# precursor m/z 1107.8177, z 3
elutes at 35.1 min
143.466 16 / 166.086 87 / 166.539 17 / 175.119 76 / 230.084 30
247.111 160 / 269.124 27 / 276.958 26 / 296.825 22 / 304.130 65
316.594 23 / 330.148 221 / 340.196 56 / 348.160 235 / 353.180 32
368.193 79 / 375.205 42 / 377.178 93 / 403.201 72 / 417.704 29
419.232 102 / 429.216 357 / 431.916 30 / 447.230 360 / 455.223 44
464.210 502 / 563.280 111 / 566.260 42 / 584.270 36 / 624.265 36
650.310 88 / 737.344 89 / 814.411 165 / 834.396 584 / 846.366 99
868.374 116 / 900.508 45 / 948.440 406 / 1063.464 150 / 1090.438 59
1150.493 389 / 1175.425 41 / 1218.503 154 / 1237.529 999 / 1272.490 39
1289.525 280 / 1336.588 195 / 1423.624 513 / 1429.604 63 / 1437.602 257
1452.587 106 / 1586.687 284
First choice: VM[Oxidation]TVPGNVSEFDEDQAYSVSSDNPSSVSSDR
Posterior probability: 0.99
Monoisotopic mass: 3320.4263 Da
Precursor error: +1.5 ppm
Protein match: Probable alpha,alpha-trehalose-phosphate synthase [UDP-forming] 7 (TPS7, Q9LMI0)
Protein positions: 30-60
Protein's organism: Arabidopsis thaliana
Stretches of unproven order: V1-M2, P5-V8, S9-A16, S29-D30
Peak labels: 1237.529 -> y12 | 834.396 -> y8 | 1423.624 -> y14 | 464.210 -> y4 | 948.440 -> y9 | 1150.493 -> y11 | 447.230 -> b4 | 429.216 -> b4-H2O | 1586.687 -> y15 | 348.160 -> b3 | 330.148 -> b3-H2O | 1336.588 -> y13 | 814.411 -> b8 | 247.111 -> b2 | 1063.464 -> y10 | 563.280 -> y5 | 419.232 -> a4 | 377.178 -> y3 | 737.344 -> y7 | 650.310 -> y6 | 368.193 -> internal VPGN | 175.119 -> y1 | 1429.604 -> y27-NH3^2 | 455.223 -> internal PGNVS | 584.270 -> internal PGNVSE | 417.704 -> y8^2 | 269.124 -> internal PGN

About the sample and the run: The sample under study is from Arabidopsis thaliana. Cleavage enzyme: trypsin.